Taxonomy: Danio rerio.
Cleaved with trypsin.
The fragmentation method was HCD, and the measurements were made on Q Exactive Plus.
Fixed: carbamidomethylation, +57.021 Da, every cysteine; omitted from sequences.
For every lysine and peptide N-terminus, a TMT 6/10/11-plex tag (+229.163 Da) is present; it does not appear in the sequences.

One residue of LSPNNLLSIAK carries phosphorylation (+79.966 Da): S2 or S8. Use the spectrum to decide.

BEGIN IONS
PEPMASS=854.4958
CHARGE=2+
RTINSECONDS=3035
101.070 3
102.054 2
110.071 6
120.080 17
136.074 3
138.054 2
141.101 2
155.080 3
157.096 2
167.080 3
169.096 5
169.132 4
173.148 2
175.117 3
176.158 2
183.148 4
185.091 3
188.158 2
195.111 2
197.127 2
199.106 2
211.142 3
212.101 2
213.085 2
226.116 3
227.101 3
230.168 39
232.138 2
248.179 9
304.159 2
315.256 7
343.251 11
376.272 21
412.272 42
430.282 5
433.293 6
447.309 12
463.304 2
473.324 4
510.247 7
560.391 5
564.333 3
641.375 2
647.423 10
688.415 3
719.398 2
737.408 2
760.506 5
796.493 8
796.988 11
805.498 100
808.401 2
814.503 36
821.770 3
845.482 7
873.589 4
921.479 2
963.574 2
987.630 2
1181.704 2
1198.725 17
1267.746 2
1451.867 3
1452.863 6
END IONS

S2 is the site: LS(ph)PNNLLSIAK. The fragment evidence, b2 at 510.247, y4 at 647.423 and y9 at 1198.725, agrees with S2 but not with S8.

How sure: 99%
Interpreted peaks:
internal-PN: 212.10
tag ion: 230.17
a1: 315.26
b1: 343.25
y1: 376.27
b2-H3PO4: 412.27
y2-NH3: 430.28
y2: 447.31
b2: 510.25
y3: 560.39
y4: 647.42
b5-H3PO4: 737.41
y5: 760.51
parent-H3PO4++: 805.50
parent-H2O++: 845.48
y6: 873.59
b7-H3PO4: 963.57
y7: 987.63
y9-NH3: 1181.70
y9: 1198.73
y10-H3PO4: 1267.75